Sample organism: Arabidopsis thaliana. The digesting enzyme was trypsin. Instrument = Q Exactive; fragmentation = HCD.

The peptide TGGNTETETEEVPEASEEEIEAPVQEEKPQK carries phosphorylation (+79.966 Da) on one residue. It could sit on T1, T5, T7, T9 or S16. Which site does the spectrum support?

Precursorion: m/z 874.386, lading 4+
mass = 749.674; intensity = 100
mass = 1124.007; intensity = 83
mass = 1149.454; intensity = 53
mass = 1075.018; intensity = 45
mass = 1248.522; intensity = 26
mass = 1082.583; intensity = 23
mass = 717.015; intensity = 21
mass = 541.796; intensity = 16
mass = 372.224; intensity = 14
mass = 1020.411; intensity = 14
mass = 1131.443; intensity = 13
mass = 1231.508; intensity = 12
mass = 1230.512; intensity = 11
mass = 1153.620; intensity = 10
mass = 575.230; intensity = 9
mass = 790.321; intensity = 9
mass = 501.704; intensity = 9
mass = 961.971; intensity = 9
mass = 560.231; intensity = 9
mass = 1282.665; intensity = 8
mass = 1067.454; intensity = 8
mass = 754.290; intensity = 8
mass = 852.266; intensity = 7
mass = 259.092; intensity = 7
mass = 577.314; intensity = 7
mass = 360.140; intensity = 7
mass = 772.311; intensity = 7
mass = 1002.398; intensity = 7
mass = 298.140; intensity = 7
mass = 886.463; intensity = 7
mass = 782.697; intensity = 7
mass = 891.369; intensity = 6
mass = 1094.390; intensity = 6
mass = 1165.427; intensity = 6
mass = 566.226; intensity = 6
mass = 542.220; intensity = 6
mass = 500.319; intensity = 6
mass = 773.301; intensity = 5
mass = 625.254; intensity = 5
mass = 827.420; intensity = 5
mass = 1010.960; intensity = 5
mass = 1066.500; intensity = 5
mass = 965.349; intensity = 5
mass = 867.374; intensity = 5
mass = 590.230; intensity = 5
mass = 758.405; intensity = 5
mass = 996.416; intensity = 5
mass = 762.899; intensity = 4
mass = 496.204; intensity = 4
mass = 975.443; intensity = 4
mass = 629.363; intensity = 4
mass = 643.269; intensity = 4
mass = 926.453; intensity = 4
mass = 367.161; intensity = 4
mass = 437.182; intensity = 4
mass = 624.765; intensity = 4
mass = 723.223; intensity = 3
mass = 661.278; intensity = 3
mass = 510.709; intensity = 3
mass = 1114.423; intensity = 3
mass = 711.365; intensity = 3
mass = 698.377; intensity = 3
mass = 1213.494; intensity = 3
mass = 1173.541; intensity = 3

The ions y19³⁺ at 749.674, y19²⁺ at 1124.007 and b11 at 1149.454 fit S16 and not T9. Fits S16, not T7: y19³⁺ at 749.674, y19²⁺ at 1124.007 and b11 at 1149.454. Supporting ion data: y19³⁺ at 749.674, y19²⁺ at 1124.007 and b11 at 1149.454. Fit: S16, not T5. It sits on S16: TGGNTETETEEVPEAS(ph)EEEIEAPVQEEKPQK.

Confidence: 0.99
Ion assignments:
| m/z | ion |
|---|---|
| 372.224 | y3 +PQK |
| 500.319 | y4 +K |
| 629.363 | y5 +E |
| 758.405 | y6 +E |
| 886.463 | y7 +Q |
| 1082.583 | y9 +PV |
| 541.796 | y9²⁺ |
| 1153.620 | y10 +A |
| 577.314 | y10²⁺ |
| 1282.665 | y11 +E |
| 698.377 | y12²⁺ +I |
| 762.899 | y13²⁺ +E |
| 827.420 | y14²⁺ +E |
| 975.443 | y16²⁺ +S(ph)E |
| 1010.960 | y17²⁺ +A |
| 1124.007 | y19²⁺ +PE |
| 749.674 | y19³⁺ |
| 1173.541 | y20²⁺ +V |
| 782.697 | y20³⁺ |
| 560.231 | b6 |
| 661.278 | b7 +T |
| 790.321 | b8 +E |
| 891.369 | b9 +T |
| 1020.411 | b10 +E |
| 1149.454 | b11 +E |
| 1248.522 | b12 +V |
| 926.453 | y16-H3PO4²⁺ |
| 961.971 | y17-H3PO4²⁺ |
| 1075.018 | y19-H3PO4²⁺ |
| 542.220 | b6-H2O |
| 643.269 | b7-H2O |
| 772.311 | b8-H2O |
| 773.301 | b8-NH3 |
| 1002.398 | b10-H2O |
| 1131.443 | b11-H2O |
| 1230.512 | b12-H2O |
| 259.092 | internal EE |
| 298.140 | internal PEA |
| 360.140 | internal ETE |
| 711.365 | internal PVQEEK |
| 723.223 | internal PEAS(ph)EE |
| 1231.508 | b12-H2O 13C |